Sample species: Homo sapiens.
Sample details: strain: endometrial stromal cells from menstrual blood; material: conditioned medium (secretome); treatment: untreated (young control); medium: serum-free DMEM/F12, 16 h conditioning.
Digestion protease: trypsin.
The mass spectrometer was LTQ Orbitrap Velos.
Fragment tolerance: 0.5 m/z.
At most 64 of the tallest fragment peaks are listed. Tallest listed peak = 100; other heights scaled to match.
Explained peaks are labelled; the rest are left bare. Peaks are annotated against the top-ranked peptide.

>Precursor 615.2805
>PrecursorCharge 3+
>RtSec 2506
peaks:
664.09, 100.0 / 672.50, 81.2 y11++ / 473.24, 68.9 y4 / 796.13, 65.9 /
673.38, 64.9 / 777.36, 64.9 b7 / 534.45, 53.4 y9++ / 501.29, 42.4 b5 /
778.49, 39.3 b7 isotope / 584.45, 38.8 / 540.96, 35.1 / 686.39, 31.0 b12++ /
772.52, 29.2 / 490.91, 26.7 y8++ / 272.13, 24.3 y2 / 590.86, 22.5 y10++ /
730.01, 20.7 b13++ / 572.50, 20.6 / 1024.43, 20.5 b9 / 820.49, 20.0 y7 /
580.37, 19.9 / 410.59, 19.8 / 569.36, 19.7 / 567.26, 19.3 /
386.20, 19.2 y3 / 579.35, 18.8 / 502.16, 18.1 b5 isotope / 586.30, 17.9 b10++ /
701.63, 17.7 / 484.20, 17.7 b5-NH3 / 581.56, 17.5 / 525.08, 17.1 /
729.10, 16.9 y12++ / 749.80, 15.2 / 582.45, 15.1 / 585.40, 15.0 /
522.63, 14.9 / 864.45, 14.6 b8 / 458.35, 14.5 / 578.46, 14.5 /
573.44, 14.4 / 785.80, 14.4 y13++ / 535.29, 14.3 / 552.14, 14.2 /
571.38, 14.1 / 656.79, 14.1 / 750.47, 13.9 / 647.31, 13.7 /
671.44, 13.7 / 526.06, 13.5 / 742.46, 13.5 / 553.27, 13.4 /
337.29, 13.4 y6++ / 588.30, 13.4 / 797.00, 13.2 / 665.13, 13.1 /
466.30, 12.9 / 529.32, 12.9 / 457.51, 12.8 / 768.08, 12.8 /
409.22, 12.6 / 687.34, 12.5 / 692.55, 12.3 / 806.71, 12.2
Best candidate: SGENLYLSC[+57.0215]FAESNPR
Conf.: 99%
Modifications: carbamidomethylation on C9
Chemical formula: C78H118N22O28S
Calculated mass: 1842.8207 Da
Precursor mass error: -0.5 ppm
Source protein: Pregnancy-specific beta-1-glycoprotein 4 (PSG4, Q00888)
Observed mass: 1842.820 Da